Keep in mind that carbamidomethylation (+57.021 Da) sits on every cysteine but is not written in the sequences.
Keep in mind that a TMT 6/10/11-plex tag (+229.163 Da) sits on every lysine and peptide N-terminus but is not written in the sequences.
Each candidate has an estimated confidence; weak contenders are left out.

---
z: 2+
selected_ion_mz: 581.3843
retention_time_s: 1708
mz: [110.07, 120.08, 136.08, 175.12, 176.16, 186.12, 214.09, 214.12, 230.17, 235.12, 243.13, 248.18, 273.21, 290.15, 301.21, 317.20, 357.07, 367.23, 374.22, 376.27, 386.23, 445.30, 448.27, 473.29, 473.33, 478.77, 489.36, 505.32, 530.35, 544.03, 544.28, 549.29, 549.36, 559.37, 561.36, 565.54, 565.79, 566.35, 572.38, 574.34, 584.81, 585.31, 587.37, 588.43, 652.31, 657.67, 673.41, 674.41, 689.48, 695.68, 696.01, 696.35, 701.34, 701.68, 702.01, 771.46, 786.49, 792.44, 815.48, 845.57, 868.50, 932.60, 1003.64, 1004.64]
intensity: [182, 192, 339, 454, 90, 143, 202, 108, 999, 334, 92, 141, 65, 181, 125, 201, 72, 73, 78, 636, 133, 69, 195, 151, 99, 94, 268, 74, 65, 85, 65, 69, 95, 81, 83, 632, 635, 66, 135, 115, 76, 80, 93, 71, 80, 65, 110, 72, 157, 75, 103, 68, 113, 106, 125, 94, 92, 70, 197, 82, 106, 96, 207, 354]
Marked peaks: 376.27 [y1+], 489.36 [y2+], 588.43 [y3+], 689.48 [y4+], 845.57 [y6+], 317.20 [b1+], 374.22 [b2+], 473.29 [b3+], 574.34 [b4+], 673.41 [b5+], 786.49 [b6+], 445.30 [a3+], 572.38 [prec-H2O++], 230.17 [tag ion]
Candidate: SGVTVLK (very high, 99%)
Formula: C47[13C]8H98N10[15N]2O14 | Mass error: +0.5 ppm | Order not shown by the fragments: none

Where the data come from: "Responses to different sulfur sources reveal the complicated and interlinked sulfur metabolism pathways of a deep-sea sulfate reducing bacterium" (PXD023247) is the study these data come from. Source organism: Oceanidesulfovibrio marinus. Experimental condition: run type: fraction series; strain: CS1; material: cells. The protein sample was treated with trypsin for digestion. Acquisition details: instrument Q Exactive Plus, fragmentation HCD.